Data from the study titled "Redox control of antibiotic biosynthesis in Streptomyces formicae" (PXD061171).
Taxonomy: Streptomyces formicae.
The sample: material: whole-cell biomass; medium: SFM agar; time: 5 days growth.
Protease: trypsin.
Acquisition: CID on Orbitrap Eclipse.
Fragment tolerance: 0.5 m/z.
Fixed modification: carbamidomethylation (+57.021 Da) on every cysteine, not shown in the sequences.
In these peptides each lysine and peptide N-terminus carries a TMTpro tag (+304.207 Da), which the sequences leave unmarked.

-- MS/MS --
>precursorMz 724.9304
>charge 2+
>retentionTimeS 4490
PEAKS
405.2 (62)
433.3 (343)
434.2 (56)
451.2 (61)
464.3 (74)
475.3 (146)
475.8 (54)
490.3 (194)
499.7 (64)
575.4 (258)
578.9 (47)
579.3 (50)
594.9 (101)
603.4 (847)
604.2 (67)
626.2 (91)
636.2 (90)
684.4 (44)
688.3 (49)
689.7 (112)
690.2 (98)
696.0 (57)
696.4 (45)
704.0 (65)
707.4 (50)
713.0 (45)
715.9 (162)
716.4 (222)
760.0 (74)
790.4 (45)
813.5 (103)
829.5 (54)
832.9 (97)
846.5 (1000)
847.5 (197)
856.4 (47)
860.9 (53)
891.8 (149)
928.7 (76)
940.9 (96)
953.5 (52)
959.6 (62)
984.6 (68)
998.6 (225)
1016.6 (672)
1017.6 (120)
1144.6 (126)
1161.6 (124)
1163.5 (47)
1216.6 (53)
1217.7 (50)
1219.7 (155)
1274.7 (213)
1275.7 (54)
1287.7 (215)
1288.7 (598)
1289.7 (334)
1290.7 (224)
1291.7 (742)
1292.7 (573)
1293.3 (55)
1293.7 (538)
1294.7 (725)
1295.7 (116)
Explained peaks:
451.2 y3
579.3 y5
636.2 y6
846.5 y8
959.6 y9
1016.6 y10
433.3 b1
490.3 b2
603.4 b3
813.5 b5
998.6 b8
1161.6 b9
1274.7 b10
829.5 y8-17
1144.6 b9-17
405.2 a1
575.4 a3
715.9 parent-18^2+
604.2 b3 iso1
847.5 y8 iso1
1017.6 y10 iso1
1275.7 b10 iso1
Ranked matches: {"QGLPLGGAYLR": "99%"}
Calculated mass: 1447.8472 Da | Precursor error: -0.6 ppm | Backbone bonds with an ion: 8 of 10